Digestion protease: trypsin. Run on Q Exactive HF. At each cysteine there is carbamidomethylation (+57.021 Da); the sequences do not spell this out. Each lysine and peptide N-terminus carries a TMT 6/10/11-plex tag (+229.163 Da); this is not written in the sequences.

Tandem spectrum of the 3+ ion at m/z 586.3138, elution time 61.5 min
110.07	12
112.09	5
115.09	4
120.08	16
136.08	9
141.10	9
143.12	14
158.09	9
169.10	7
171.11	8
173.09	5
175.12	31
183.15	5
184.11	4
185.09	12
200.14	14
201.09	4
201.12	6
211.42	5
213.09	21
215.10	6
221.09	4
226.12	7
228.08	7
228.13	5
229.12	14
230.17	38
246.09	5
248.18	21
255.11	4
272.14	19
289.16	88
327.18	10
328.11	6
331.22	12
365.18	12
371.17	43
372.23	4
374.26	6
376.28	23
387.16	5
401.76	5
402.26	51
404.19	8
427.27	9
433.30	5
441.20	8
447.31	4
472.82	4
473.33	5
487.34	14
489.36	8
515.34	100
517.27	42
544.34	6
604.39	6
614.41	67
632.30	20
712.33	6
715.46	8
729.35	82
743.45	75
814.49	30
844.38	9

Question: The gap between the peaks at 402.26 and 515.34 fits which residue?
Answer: Peak-to-peak difference 113.08; matches leucine or isoleucine (L/I), residue mass 113.08.

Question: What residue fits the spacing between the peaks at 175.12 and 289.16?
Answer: Taking the difference yields 114.04, in agreement with asparagine (N), residue mass 114.04.

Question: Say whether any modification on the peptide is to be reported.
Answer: None to report.

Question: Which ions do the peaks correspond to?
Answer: y1 +R (175.12), y2 +N (289.16), y3 +D (404.19), y4 +L (517.27), y5 +D (632.30), y6 +P (729.35), y6²⁺ (365.18), y7 +D (844.38), b1 +T (331.22), b2 +A (402.26), b3 +I (515.34), b4 +V (614.41), b5 +E (743.45), b6 +A (814.49), y1-NH3 (158.09), y2-NH3 (272.14), y3-NH3 (387.16), y6-NH3 (712.33), a2 (374.26), a3 (487.34), a5 (715.46), internal AV-CO (143.12), internal AV (171.11), internal EA-CO (173.09), internal DP-CO (185.09), internal EA (201.09), internal VE-CO (201.12), internal DP (213.09), internal VD (215.10), internal VE (229.12), internal DPD (328.11), internal DPDL (441.20), immonium R-NH3 (112.09), whole tag (230.17)

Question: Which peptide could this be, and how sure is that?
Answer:
1. TAIVEAVDPDLDNR 99%